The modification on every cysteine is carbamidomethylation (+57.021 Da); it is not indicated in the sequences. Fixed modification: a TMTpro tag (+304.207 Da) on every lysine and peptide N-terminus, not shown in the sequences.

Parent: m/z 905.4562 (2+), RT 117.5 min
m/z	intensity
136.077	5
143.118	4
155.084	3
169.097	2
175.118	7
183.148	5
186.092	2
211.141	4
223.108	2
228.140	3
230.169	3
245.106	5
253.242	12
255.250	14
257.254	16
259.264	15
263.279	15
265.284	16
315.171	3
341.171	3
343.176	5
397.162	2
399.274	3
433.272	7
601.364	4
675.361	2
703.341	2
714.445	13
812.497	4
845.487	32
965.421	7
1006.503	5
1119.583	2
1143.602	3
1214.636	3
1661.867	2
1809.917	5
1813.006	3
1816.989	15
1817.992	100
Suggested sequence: QPAIMPGQSYGLED, 0.80; alternatively something else, 0.20
Precursor neutral mass: 1808.898 Da
Fragment matches: imm Y at 136.08; b1 at 433.27; b3 at 601.36; b4 at 714.45; b5 at 845.49; y9 at 965.42

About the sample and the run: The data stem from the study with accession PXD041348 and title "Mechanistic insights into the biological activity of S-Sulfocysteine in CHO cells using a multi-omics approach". This one is from Cricetulus griseus. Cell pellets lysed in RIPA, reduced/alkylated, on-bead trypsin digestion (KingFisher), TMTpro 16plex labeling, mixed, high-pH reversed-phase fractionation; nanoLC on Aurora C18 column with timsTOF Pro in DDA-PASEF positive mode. Recorded for this sample: run type: fraction series; strain: CHO-K1 GS; material: cells; extract: tryptic peptides, high pH reversed-phase fraction; fraction: fraction 2. The protease used was trypsin. The peptides were measured on timsTOF Pro.